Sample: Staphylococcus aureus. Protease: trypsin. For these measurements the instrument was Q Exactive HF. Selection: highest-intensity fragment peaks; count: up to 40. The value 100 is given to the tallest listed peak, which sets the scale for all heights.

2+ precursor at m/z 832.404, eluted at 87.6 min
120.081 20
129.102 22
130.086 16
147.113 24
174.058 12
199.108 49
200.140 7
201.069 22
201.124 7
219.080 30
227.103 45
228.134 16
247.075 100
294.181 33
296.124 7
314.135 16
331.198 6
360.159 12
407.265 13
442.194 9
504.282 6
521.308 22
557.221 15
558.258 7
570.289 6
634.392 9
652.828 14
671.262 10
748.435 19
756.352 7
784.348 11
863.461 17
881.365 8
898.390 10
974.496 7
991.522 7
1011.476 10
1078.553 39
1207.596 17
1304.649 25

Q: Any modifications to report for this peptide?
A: No, none.

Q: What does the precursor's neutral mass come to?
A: Mass (neutral) 1662.793 Da, computed as (m/z − 1.00728) × 2.

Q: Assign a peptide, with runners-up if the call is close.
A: MDLPESQDNLNLFK, 99%

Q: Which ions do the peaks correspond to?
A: 147.113 y1 | 294.181 y2 | 407.265 y3 | 521.308 y4 | 634.392 y5 | 748.435 y6 | 863.461 y7 | 991.522 y8 | 1078.553 y9 | 1207.596 y10 | 1304.649 y11 | 652.828 y11++ | 247.075 b2 | 360.159 b3 | 129.102 y1-H2O | 130.086 y1-NH3 | 504.282 y4-NH3 | 974.496 y8-NH3 | 219.080 a2 | 199.108 internal PE-CO | 200.140 internal NL-CO | 227.103 internal PE | 228.134 internal NL | 296.124 internal PES-H2O | 314.135 internal PES | 442.194 internal PESQ | 557.221 internal PESQD | 671.262 internal PESQDN | 120.081 immonium F

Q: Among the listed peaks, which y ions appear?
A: y1, y2, y3, y4, y5, y6, y7, y8, y9, y10 and y11.

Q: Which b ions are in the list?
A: b2 and b3.